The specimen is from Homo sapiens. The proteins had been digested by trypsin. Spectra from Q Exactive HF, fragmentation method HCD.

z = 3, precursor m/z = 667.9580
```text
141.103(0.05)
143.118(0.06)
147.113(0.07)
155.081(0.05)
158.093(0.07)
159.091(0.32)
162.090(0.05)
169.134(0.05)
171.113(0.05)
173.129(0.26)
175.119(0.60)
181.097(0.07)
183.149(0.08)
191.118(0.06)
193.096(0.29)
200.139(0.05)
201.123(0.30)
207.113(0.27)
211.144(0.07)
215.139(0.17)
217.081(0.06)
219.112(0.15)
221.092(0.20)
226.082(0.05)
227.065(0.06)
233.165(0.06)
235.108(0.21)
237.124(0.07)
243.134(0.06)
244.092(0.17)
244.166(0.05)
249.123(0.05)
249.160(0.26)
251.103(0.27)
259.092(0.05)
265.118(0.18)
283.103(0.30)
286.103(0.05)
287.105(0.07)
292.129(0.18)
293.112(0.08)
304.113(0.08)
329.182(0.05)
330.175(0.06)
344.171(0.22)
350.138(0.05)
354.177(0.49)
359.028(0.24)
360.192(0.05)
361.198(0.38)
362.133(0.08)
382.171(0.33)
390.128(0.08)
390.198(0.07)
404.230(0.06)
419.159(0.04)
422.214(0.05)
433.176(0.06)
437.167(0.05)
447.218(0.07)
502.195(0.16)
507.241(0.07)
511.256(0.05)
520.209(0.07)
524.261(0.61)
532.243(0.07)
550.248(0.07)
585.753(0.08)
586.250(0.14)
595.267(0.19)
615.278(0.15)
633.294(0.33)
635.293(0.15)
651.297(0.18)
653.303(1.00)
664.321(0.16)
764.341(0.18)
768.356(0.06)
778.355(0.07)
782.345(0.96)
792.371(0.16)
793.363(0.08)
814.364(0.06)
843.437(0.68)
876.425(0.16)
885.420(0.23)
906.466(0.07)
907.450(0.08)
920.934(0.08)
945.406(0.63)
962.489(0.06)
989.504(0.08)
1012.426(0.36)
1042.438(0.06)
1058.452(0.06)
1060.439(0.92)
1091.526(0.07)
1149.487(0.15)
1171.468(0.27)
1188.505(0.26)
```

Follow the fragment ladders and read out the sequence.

A neutral mass of 2000.852 Da follows from the precursor at m/z 667.9580 with charge 3+.

Series: y; read from: C-terminus; start: water plus a proton (19.018):
y1 175.119: +156.101 = R
y2 361.198: +186.079 = W
y3 524.261: +163.063 = Y
y4 653.303: +129.042 = E
y5 782.345: +129.042 = E
y6 945.406: +163.061 = Y
y7 1060.439: +115.033 = D
y8 1188.505: +128.066 = Q
What remains between the final y ion and the whole peptide (MH+)? 813.35 = a gap (residues unknown)

Start at 1.007 (a proton) and follow the b series from the N-terminus:
b2 201.123: +200.116 = a gap, perhaps L/I + S, or T + V
b? 550.248: +349.125 = a gap, perhaps W + Y
b? 651.297: +101.049 = T
b? 814.364: +163.067 = Y

Result: [gap 200.116][gap 349.125]TYQDYEEYWR, incomplete where a mass is shown.

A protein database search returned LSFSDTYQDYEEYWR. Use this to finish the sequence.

The gap of 200.116 is LS, calculated 200.116.
The gap of 349.125 is FSD, calculated 349.127.
Calculated mass 2000.843 Da; observed 2000.852 Da.

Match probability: 99%
Fragment assignments: 158.093 is y1-NH3+, 159.091 is Imm-W, 173.129 is a2+, 175.119 is y1+, 201.123 is b2+, 207.113 is int. SF-CO, 217.081 is int. DT, 235.108 is int. SF, 237.124 is int. TY-CO, 244.092 is int. QD, 259.092 is int. EE, 265.118 is int. TY, 286.103 is int. SDT-H2O, 292.129 is int. YQ, 293.112 is int. YE, 304.113 is int. SDT, 344.171 is y2-NH3+, 361.198 is y2+, 437.167 is int. SFSD, 524.261 is y3+, 532.243 is b5-H2O+, 550.248 is b5+, 635.293 is y4-H2O+, 651.297 is b6+, 653.303 is y4+, 764.341 is y5-H2O+, 782.345 is y5+, 814.364 is b7+, 945.406 is y6+, 1060.439 is y7+, 1171.468 is y8-NH3+, 1188.505 is y8+